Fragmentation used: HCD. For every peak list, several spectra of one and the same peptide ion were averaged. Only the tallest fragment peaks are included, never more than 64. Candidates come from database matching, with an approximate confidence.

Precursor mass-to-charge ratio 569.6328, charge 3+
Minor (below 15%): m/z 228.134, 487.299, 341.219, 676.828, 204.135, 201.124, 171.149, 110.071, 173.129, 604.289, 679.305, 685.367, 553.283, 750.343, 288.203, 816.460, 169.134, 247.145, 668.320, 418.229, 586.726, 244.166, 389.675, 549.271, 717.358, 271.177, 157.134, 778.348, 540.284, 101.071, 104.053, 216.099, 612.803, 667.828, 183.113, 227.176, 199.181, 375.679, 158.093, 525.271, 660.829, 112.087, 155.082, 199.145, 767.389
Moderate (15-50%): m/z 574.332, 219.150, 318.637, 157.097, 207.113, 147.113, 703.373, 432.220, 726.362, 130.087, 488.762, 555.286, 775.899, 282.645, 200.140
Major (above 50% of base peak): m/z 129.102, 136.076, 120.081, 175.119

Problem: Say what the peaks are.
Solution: y(1) = 175.12, y(2) = 288.20, y(5) = 487.30, y(6) = 574.33, y(7) = 703.37, y(8) = 816.46, y(12) 2+ = 612.80, y(13) 2+ = 676.83, y(14) 2+ = 726.36, y(15) 2+ = 775.90, b(2) = 157.10, b(8) = 778.35, y(1)-NH3 = 158.09, y(2)-NH3 = 271.18, y(7)-H2O = 685.37, y(12)-NH3 2+ = 604.29, y(13)-H2O 2+ = 667.83, y(13)-NH3 2+ = 668.32, y(14)-H2O 2+ = 717.36, y(15)-NH3 2+ = 767.39, a(2) = 129.10, SGA internal = 216.10, imm. Q = 101.07, imm. R-NH3 = 112.09

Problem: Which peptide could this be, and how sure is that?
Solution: GVVVQDAALLESGAAIR plus a potassium ion in place of a proton (+37.956 Da), site not determined
Posterior probability: 99%

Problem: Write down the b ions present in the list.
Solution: b2 and b8.